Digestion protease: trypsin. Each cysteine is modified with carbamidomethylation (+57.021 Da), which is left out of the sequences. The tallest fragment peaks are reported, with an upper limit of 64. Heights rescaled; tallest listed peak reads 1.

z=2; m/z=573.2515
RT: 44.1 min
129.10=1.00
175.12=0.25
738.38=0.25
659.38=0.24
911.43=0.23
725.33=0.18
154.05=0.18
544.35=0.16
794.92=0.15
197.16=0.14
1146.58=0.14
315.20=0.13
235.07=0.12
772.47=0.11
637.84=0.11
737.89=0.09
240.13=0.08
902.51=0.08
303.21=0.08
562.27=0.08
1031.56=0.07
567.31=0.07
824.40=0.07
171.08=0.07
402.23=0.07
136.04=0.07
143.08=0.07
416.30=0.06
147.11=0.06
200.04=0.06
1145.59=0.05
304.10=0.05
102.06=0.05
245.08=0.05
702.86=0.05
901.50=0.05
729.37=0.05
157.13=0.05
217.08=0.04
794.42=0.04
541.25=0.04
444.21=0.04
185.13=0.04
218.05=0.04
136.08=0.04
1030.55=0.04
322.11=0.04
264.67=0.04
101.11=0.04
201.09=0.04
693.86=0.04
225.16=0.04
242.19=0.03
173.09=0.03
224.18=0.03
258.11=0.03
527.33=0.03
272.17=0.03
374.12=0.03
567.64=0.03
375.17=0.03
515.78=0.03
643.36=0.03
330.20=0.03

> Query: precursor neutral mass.
Subtract 1.00728 from the m/z and multiply the result by 2: 1144.488 Da.

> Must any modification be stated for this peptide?
Yes; oxidation on M2.

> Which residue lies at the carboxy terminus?
K, that is, lysine.

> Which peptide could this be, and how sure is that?
SM[+15.9949]SVYCSPAK
Estimated confidence: confident, 99%

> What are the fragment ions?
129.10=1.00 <y1-H2O>
175.12=0.25 <none>
738.38=0.25 <none>
659.38=0.24 <none>
911.43=0.23 <y8>
725.33=0.18 <y6>
154.05=0.18 <none>
544.35=0.16 <none>
794.92=0.15 <none>
197.16=0.14 <none>
1146.58=0.14 <none>
315.20=0.13 <y3>
235.07=0.12 <b2>
772.47=0.11 <none>
637.84=0.11 <none>
737.89=0.09 <none>
240.13=0.08 <none>
902.51=0.08 <none>
303.21=0.08 <none>
562.27=0.08 <y5>
1031.56=0.07 <none>
567.31=0.07 <none>
824.40=0.07 <y7>
171.08=0.07 <b2-CH4SO>
402.23=0.07 <y4>
136.04=0.07 <none>
143.08=0.07 <none>
416.30=0.06 <none>
147.11=0.06 <y1>
200.04=0.06 <none>
1145.59=0.05 <none>
304.10=0.05 <b3-H2O>
102.06=0.05 <none>
245.08=0.05 <none>
702.86=0.05 <none>
901.50=0.05 <none>
729.37=0.05 <none>
157.13=0.05 <none>
217.08=0.04 <none>
794.42=0.04 <none>
541.25=0.04 <p-CH4SO^2+>
444.21=0.04 <none>
185.13=0.04 <none>
218.05=0.04 <none>
136.08=0.04 <Imm-Y>
1030.55=0.04 <none>
322.11=0.04 <b3>
264.67=0.04 <none>
101.11=0.04 <Imm-K>
201.09=0.04 <none>
693.86=0.04 <none>
225.16=0.04 <none>
242.19=0.03 <none>
173.09=0.03 <none>
224.18=0.03 <none>
258.11=0.03 <b3-CH4SO>
527.33=0.03 <none>
272.17=0.03 <none>
374.12=0.03 <none>
567.64=0.03 <none>
375.17=0.03 <none>
515.78=0.03 <none>
643.36=0.03 <none>
330.20=0.03 <none>

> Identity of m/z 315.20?
The signal at m/z 315.20 is annotated y3: the last 3 residues (PAK), charge 1+.